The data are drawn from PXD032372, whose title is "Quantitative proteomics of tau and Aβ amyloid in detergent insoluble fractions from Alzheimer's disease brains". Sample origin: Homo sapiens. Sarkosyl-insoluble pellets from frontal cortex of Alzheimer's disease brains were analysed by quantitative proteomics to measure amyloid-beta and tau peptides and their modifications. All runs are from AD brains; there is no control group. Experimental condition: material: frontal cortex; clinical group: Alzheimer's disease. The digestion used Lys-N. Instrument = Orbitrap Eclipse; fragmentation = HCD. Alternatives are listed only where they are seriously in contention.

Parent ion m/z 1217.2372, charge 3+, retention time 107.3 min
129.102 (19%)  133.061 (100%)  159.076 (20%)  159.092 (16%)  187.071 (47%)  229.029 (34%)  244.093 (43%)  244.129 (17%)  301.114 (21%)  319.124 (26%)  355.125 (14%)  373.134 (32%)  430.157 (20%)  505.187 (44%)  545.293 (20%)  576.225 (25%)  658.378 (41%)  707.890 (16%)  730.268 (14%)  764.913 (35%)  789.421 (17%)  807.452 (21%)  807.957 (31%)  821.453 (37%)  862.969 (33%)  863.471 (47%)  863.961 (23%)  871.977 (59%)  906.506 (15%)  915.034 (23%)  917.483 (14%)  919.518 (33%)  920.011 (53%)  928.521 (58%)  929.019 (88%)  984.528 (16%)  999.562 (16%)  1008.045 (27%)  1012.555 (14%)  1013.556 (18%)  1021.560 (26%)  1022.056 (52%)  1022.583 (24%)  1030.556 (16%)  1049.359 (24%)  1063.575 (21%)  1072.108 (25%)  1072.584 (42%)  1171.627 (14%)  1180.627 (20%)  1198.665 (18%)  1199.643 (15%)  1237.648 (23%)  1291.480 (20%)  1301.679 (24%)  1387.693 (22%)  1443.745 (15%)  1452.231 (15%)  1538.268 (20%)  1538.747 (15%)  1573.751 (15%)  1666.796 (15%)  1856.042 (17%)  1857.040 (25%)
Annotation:
133.06,y1 +N
319.12,y3 +GE
505.19,y5 +GE
576.23,y6 +A
1049.36,y11
1291.48,y13 +NQ
244.13,b2 +KD
545.29,b5 +STL
658.38,b6 +I
789.42,b7 +M
917.48,b8 +Q
1030.56,b9 +L
707.89,b12²⁺ +LRD
764.91,b13²⁺ +N
821.45,b14²⁺ +L
871.98,b15²⁺ +T
1856.04,b16 +L
928.52,b16²⁺
1021.56,b17²⁺ +W
244.09,y2-H2O
301.11,y3-H2O
430.16,y4-H2O
730.27,y8-H2O
1012.56,b9-H2O
862.97,b15-H2O²⁺
863.47,b15-NH3²⁺
919.52,b16-H2O²⁺
920.01,b16-NH3²⁺
1063.58,b18-NH3²⁺
159.08,int EG-CO
187.07,int EG
373.13,int EGDA
159.09,imm(W)
929.02,b16²⁺+i
1022.06,b17²⁺+i
1857.04,b16+i
Possible peptides: {"KDSTLIMQLLRDNLTLWTSENQGDEGDAGEGEN": 0.99}
Mods: none; Chemical formula: C151H241N43O60S; Monoisotopic mass: 3648.6850 Da; Error: +1.3 ppm; Matched intensity: 67%; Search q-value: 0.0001; Organism: Homo sapiens